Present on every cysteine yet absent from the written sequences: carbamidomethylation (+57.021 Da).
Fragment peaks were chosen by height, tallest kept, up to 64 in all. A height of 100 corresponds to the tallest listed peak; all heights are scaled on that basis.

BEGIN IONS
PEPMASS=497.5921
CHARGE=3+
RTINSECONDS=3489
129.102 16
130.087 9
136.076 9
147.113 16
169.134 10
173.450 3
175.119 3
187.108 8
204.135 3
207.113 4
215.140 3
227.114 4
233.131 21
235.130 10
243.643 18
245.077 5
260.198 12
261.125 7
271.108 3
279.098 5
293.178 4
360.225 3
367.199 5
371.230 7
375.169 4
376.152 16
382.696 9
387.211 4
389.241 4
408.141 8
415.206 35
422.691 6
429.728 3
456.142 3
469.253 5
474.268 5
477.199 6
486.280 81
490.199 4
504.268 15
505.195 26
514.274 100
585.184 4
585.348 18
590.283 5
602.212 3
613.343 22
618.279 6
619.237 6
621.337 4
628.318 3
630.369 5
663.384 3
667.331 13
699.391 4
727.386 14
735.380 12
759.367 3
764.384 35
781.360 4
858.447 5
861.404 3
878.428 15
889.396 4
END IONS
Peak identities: {"y1": 147.113, "y2": 260.198, "y3": 389.241, "y4": 504.268, "y5": 667.331, "y6": 764.384, "y6++": 382.696, "y7": 878.428, "b4": 415.206, "b5": 514.274, "b6": 613.343, "b7": 727.386, "y1-H2O": 129.102, "y1-NH3": 130.087, "y3-H2O": 371.230, "y7-NH3": 861.404, "b2-NH3": 227.114, "a4": 387.211, "a5": 486.280, "a6": 585.348, "a7": 699.391, "PY-CO internal": 233.131, "DE internal": 245.077, "PY internal": 261.125, "YD internal": 279.098, "NPY internal": 375.169, "PYD internal": 376.152, "YDE internal": 408.141, "PYDE internal": 505.195, "PYDEI internal": 618.279, "immonium Y": 136.076}
Rank 1: SRGNVVNPYDEIK
Est. probability: 0.99
Alternative assignments: none in contention
Monoisotopic mass: 1489.7525 Da | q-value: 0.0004 | Protein match: Methionine--tRNA ligase (metG, Q8RE57) | Taxon: Fusobacterium nucleatum | Observed mass: 1489.754 Da

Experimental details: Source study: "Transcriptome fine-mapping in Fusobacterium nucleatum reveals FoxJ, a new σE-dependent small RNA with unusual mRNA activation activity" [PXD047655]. The material is from Fusobacterium nucleatum subsp. nucleatum ATCC 23726. Proteins were digested with trypsin. Tandem mass spectra were obtained on Orbitrap Fusion by means of HCD fragmentation.